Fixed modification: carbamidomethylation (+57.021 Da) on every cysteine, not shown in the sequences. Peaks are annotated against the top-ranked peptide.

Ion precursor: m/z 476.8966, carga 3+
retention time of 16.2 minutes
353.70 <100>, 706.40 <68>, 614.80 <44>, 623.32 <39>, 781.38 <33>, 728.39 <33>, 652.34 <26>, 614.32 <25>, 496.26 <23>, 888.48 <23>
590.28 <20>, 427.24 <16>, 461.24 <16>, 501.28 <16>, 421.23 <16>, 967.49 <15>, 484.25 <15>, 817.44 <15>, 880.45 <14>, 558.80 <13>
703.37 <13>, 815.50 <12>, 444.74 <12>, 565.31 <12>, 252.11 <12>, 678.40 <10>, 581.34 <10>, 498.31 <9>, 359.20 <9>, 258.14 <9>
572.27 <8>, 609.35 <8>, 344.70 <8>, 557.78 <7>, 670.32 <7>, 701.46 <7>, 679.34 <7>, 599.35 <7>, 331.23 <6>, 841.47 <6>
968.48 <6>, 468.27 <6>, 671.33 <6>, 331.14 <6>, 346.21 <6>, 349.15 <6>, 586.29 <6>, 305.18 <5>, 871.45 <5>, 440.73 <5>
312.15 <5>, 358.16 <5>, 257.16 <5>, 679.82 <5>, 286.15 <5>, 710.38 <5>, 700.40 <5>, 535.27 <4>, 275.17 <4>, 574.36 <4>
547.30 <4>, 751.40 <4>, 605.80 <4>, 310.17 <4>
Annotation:
m/z 652.34: y5
m/z 781.38: y6 +E
m/z 880.45: y7 +V
m/z 440.73: y7^2
m/z 967.49: y8 +S
m/z 484.25: y8^2
m/z 557.78: y9^2 +F
m/z 586.29: y10^2 +G
m/z 614.80: y11^2 +G
m/z 258.14: y2-H2O
m/z 605.80: y11-H2O^2
m/z 670.32: y12-H2O^2
m/z 349.15: internal GGFS
Proposed sequence: AEGGFSVEGYREK, 99%
Modifications: none | Elemental formula: C62H93N17O22 | Calculated monoisotopic mass: 1427.6681 Da | Intensity explained: 22% | Protein: Conserved domain protein (MXAN_3291, Q1D783) | Protein positions: 210-222 | Organism: Myxococcus xanthus | Cleavage: one end was not made by the enzyme

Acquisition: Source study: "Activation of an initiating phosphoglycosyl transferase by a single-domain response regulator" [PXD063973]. The origin of the sample is Myxococcus xanthus DK 1622. Experimental condition: strain: DK1622 background; material: cells. Proteolysis: trypsin. Spectra from Orbitrap Exploris 480, fragmentation method HCD.